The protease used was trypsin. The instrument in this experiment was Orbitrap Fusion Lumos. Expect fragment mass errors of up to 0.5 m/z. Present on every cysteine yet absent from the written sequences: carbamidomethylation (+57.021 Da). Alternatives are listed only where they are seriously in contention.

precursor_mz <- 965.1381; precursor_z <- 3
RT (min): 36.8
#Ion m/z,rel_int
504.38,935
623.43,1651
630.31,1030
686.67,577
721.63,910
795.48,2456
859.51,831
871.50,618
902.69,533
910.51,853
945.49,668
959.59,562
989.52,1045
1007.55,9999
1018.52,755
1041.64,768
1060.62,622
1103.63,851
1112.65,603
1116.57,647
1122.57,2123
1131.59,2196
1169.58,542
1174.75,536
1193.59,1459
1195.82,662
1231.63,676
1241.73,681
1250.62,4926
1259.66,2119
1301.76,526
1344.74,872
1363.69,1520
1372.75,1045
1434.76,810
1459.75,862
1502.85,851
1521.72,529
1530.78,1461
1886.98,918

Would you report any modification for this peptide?
No.

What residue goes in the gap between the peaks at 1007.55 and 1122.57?
The peaks are 115.02 apart, matching aspartate (D) with residue mass 115.03.

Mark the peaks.
504.38  y4-18 or y9^2+
623.43  y5
630.31  b12^2+
795.48  y7
871.50  b9
910.51  y8
989.52  y9-18
1007.55  y9
1018.52  b10
1103.63  a11
1122.57  y10
1131.59  b11
1193.59  y11
1231.63  a12
1241.73  b12-18
1250.62  y12
1259.66  b12
1344.74  a13
1363.69  y13
1372.75  b13
1434.76  y14
1459.75  b14
1502.85  a15
1521.72  y15
1530.78  b15
1886.98  b19

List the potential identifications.
AAEEGGAERFLQLSALGADPDGDTAYIR
Estimated confidence: 0.99
Other contenders: nothing close